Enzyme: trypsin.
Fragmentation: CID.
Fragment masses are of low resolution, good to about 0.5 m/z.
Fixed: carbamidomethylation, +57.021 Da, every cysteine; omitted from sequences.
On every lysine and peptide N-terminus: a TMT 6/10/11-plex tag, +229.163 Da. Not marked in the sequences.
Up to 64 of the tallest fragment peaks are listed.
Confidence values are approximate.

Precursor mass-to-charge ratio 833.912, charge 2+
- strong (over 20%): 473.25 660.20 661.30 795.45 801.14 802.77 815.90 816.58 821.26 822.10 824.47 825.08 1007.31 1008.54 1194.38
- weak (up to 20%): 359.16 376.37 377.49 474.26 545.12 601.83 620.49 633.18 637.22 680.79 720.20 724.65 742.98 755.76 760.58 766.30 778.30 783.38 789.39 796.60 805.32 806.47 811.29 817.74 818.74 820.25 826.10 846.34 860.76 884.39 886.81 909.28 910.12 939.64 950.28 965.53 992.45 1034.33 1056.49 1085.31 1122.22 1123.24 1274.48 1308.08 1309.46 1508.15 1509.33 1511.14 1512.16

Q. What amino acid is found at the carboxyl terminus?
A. Lysine, i.e. K.

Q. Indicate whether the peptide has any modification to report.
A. No, none.

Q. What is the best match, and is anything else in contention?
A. EWDGETSCPK [confident]

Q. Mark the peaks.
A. 359.16 is b1 or y1-17; 473.25 is y2; 474.26 is y2 13C; 545.12 is b2; 633.18 is y3; 660.20 is b3; 661.30 is b3 13C; 720.20 is y4; 821.26 is y5; 825.08 is prec-18^2; 846.34 is b5; 950.28 is y6; 1007.31 is y7; 1034.33 is b7; 1194.38 is b8; 1274.48 is b9-17